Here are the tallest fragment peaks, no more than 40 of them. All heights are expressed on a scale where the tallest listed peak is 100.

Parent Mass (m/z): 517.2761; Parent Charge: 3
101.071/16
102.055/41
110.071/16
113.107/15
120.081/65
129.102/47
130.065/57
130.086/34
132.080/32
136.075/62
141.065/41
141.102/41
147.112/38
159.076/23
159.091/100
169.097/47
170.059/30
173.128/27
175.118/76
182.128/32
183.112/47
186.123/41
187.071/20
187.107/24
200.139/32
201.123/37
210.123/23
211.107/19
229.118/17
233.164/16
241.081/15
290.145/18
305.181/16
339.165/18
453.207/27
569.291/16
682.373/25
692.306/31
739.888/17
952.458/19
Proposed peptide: ADLIK[+57.0215]FIEEESAK, 0.90
PTMs: carbamidomethylation on K5
Formula: C69H112N16O24
Theoretical neutral mass: 1548.8035 Da
Cleavages seen: 7 of 12
Species: Brugia malayi
Measured neutral mass: 1548.806 Da
Order not shown by the fragments: F6-I7, S11-A12
Fragment matches:
102.055,imm(E)
120.081,imm(F)
129.102,y1-18
130.086,y1-17
147.112,y1
159.076,a2
187.071,b2
200.139,y2-18
201.123,y2-17
305.181,y3
569.291,y9^2+
682.373,y11^2+
692.306,y6
739.888,y12^2+
952.458,y8

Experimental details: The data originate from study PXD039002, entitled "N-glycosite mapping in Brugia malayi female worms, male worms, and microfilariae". In terms of species, the sample is from Brugia malayi. Conditions of this sample: material: microfilariae; time: microfilariae; treatment: PNGase F deglycosylation in 18O water; extract: total tryptic peptides (no enrichment). Enzyme used for proteolysis: trypsin. The measurements used Q Exactive as the mass spectrometer and HCD for fragmentation.